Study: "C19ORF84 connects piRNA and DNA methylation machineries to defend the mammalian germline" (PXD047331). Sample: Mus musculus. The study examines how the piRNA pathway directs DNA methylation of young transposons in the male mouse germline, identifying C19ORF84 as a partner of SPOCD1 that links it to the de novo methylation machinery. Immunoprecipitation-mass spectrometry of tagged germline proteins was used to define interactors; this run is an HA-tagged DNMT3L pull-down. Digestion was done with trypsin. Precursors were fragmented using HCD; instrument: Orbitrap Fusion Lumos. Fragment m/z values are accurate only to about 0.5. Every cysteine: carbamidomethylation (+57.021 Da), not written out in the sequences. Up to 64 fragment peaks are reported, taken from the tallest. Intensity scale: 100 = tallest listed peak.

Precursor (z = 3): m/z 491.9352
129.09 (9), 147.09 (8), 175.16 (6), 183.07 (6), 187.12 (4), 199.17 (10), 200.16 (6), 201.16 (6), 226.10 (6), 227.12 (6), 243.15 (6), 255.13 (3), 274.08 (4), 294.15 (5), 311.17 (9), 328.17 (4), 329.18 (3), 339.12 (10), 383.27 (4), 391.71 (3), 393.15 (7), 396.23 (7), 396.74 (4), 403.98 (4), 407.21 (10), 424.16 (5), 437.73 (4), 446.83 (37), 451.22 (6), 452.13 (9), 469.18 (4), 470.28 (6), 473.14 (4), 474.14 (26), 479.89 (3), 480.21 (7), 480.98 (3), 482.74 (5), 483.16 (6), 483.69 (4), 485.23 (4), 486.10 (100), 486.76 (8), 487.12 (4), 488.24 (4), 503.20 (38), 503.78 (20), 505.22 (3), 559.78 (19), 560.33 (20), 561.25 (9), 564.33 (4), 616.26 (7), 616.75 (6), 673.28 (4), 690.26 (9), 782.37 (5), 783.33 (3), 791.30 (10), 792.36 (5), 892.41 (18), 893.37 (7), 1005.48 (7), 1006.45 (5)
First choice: QNIIITTEEEKR
How sure: 99%
Elemental formula: C62H108N18O23
Mass error: +0.2 ppm
Matched intensity: 54%
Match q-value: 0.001
Residues whose order the peaks leave open: Q1-N2, E9-K11
Marked peaks: 175.16 -> y1, 243.15 -> b2, 328.17 -> a3, 339.12 -> b3-NH3, 396.23 -> y6^2, 446.83 -> y7^2, 451.22 -> b4-H2O, 452.13 -> b4-NH3, 469.18 -> b4, 486.10 -> p-H2O^3, 503.20 -> y8^2, 559.78 -> y9^2, 561.25 -> y4, 564.33 -> b5-H2O, 616.26 -> y10^2, 690.26 -> y5, 791.30 -> y6, 792.36 -> y6 M+1, 892.41 -> y7, 893.37 -> y7 M+1, 1005.48 -> y8, 1006.45 -> y8 M+1